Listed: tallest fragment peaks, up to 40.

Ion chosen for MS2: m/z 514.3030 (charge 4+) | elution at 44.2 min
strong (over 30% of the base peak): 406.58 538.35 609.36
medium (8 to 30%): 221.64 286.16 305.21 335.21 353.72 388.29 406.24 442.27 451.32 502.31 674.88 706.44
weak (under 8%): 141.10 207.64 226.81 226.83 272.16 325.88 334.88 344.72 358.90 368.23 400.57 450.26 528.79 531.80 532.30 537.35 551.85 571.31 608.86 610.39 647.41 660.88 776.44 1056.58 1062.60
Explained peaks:
451.32 y1 +K[TMTpro]
538.35 y2 +S
706.44 y4 +PA
353.72 y4^2+
442.27 b1 +[TMTpro]-H
221.64 b1^2+
571.31 b2 +E
286.16 b2^2+
502.31 b3^2+ +K[TMTpro]
335.21 b3^3+
551.85 b4^2+ +V
368.23 b4^3+
609.36 b5^2+ +D
406.58 b5^3+
674.88 b6^2+ +M
450.26 b6^3+
344.72 y4-18^2+
647.41 internal K[TMTpro]VD
776.44 internal EK[TMTpro]VD
305.21 whole tag
Match: [TMTpro]-HEK[TMTpro]VDMPASK[TMTpro] (0.99)
Modified residues: a TMTpro tag on the N-terminus, a TMTpro tag on K3 and a TMTpro tag on K10; Elemental formula: C72[13C]21H155N17[15N]6O25S; Calculated monoisotopic mass: 2053.1812 Da; Explained intensity: 79%; Backbone bonds with an ion: 8 of 9; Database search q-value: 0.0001; Protein: Small ribosomal subunit protein uS8 (rpsH, Q6MJ26); Protein's organism: Bdellovibrio bacteriovorus; Precursor neutral mass: 2053.183 Da; Residues the ladder does not order: P7-A8

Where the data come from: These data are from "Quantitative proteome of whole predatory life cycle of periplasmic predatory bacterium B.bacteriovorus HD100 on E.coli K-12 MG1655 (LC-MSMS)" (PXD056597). Material from Bdellovibrio bacteriovorus HD100 was analysed. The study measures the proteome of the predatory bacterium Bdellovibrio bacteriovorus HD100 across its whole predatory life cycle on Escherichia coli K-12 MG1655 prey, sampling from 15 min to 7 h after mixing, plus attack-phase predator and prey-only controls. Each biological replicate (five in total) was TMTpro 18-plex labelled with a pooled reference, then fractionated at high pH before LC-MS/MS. Conditions of this sample: strain: HD100 and K-12 MG1655; material: cell pellet; genotype: wild type; medium: Ca/HEPES buffer. Proteolysis was carried out with trypsin. The data come from Orbitrap Fusion Lumos.